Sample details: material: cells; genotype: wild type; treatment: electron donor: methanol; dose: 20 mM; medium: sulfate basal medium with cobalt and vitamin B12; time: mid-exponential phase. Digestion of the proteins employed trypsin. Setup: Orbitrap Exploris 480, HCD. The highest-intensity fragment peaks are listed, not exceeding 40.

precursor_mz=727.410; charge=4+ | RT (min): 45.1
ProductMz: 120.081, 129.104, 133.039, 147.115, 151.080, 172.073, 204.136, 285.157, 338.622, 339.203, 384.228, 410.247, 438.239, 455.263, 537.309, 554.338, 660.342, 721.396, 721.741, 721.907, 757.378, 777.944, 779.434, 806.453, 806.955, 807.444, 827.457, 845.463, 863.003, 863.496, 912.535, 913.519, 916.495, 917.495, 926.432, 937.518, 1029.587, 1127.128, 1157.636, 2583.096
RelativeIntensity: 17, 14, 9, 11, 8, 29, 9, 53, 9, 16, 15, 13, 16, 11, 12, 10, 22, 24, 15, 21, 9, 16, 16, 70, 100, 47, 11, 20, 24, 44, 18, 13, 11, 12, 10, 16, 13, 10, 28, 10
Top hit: GNLVAVVSNGTAVLGLGNIGALAGKPVMEGK
ID confidence: 0.99
Formula: C127H220N36O39S
Monoisotopic mass: 2905.6059 Da
Bonds covered: 17 of 30
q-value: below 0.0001
Protein match: Malate dehydrogenase (C3Y92_04735, A0A4P6HIF0)
Neutral mass: 2905.611 Da
Peak annotations: y1-H2O at 129.104, y1 at 147.115, b2 at 172.073, y2 at 204.136, b3 at 285.157, b4 at 384.228, b5-NH3 at 438.239, b5 at 455.263, b6-NH3 at 537.309, b6 at 554.338, y6 at 660.342, y15++ at 721.396, y16++ at 777.944, y17++ at 806.453, y17++ iso1 at 806.955, y8-H2O at 827.457, y8 at 845.463, y18++ at 863.003, y19++ at 912.535, y9 at 916.495, y9 iso1 at 917.495, y10 at 1029.587, y12 at 1157.636